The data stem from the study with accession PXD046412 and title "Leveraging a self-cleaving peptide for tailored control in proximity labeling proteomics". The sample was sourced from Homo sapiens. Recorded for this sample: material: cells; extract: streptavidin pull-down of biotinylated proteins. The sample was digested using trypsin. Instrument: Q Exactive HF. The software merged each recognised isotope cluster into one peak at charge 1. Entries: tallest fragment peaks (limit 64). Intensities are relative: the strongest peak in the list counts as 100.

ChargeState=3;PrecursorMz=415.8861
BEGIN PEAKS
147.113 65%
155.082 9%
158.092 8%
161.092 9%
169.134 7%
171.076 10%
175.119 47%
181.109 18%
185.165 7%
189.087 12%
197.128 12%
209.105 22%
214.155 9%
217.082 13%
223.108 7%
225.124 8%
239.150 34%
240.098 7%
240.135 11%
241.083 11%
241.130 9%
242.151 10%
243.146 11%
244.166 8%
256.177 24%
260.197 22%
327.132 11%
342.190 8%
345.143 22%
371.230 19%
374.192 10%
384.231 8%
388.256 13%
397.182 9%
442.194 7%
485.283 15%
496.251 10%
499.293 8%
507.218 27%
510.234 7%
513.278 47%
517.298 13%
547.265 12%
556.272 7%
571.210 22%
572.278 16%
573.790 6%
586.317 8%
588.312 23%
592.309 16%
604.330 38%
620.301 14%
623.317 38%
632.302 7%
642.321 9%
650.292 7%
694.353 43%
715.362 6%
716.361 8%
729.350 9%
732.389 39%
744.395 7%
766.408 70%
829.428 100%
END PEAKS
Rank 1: VRQEESEQIK
Probability: 99%
Close rivals: none close
Modifications: none
Formula: C51H88N16O20
Cleavages seen: 9 of 9
Source protein: Keratin, type II cytoskeletal 7 (KRT7, P08729)
Protein positions: 87-96
Taxon: Homo sapiens
Observed mass: 1244.636 Da
Residues whose order the peaks leave open: none
Ion assignments:
| m/z | ion |
|---|---|
| 147.113 | y1 |
| 239.150 | b2-NH3 |
| 256.177 | b2 |
| 260.197 | y2 |
| 327.132 | internal-SEQ-H2O |
| 345.143 | internal-SEQ |
| 371.230 | y3-NH3 |
| 384.231 | b3 |
| 388.256 | y3 |
| 485.283 | a4 |
| 496.251 | b4-NH3 |
| 499.293 | y4-H2O |
| 513.278 | b4 |
| 517.298 | y4 |
| 573.790 | y9^2 |
| 586.317 | y5-H2O |
| 604.330 | y5 |
| 642.321 | b5 |
| 715.362 | y6-H2O |
| 729.350 | b6 |